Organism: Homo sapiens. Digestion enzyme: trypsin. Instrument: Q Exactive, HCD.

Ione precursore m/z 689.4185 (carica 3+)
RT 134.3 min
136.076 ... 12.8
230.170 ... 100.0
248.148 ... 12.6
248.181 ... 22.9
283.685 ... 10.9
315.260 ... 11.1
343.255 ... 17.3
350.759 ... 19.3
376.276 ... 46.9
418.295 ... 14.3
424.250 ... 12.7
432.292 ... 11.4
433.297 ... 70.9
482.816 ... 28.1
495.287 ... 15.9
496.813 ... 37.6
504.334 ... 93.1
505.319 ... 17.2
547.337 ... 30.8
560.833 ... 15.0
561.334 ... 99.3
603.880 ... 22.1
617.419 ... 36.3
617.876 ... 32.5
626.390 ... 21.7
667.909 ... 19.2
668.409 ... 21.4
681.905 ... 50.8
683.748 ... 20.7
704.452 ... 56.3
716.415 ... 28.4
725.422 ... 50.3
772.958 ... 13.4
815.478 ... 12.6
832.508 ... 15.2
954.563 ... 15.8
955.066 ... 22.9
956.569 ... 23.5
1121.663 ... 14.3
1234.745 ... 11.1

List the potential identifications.
1. (+229.16)-IK(+229.16)YEELQSLAGK(+229.16), very high, 99%

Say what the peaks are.
136.08 Y immonium, 230.17 intact tag, 315.26 a1, 343.26 b1, 350.76 b2²⁺, 376.28 y1, 432.29 b3²⁺, 433.30 y2, 496.81 b4²⁺, 504.33 y3, 561.33 b5²⁺, 617.42 y4, 617.88 b6²⁺, 681.91 b7²⁺, 683.75 p-NH3³⁺, 704.45 y5, 716.42 b8-H2O²⁺, 725.42 b8²⁺, 772.96 b9-H2O²⁺, 815.48 y6-NH3, 832.51 y6, 1121.66 b5, 1234.75 b6